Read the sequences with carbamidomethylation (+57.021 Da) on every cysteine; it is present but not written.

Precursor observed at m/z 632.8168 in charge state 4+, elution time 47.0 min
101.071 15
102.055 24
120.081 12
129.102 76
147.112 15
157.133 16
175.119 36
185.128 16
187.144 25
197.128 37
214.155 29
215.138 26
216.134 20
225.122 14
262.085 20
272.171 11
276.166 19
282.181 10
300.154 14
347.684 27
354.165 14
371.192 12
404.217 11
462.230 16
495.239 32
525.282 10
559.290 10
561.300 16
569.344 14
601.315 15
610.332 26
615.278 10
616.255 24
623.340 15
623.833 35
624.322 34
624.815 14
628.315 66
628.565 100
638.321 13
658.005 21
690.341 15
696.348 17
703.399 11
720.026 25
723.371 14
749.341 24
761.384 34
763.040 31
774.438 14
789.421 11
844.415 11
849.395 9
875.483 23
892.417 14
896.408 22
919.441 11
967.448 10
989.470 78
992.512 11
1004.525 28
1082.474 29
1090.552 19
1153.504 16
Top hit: QLEADNRQQGIASKPMAEVGETR, probability 99%
PTMs: none | Calculated monoisotopic mass: 2527.2449 Da | Explained intensity: 47% | Backbone bonds with an ion: 15 of 22 | Neutral mass: 2527.238 Da | Stretches of unproven order: Q1-L2, N6-Q9, G10-I11, A12-S13, G20-E21
Peaks accounted for:
101.071	a1
102.055	imm E
175.119	y1
214.155	a2
216.134	SK internal
225.122	b2-17
276.166	y2
354.165	b3-17
371.192	b3
462.230	y4
495.239	y9^2+
559.290	y10^2+
561.300	y5
628.315	precursor-18^4+
628.565	precursor-17^4+
638.321	y12^2+
658.005	y18^3+
690.341	y6
696.348	y19^3+
720.026	y20^3+
723.371	y14^2+
761.384	y7
763.040	y21^3+
892.417	y8
989.470	y9
Further peaks fit a co-eluting peptide: IADAFSNDANTK, charge 2, m/z 633.80; its peaks: y1 147.112, b2 185.128, b3 300.154, y7 749.341, y8 896.408, y9 967.448, y10 1082.474, y11 1153.504

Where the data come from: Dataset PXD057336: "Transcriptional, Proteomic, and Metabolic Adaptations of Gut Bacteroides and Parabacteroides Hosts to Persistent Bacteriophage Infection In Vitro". The protease used was trypsin. Peptides were fragmented with HCD and the spectra were recorded on Orbitrap Exploris 480.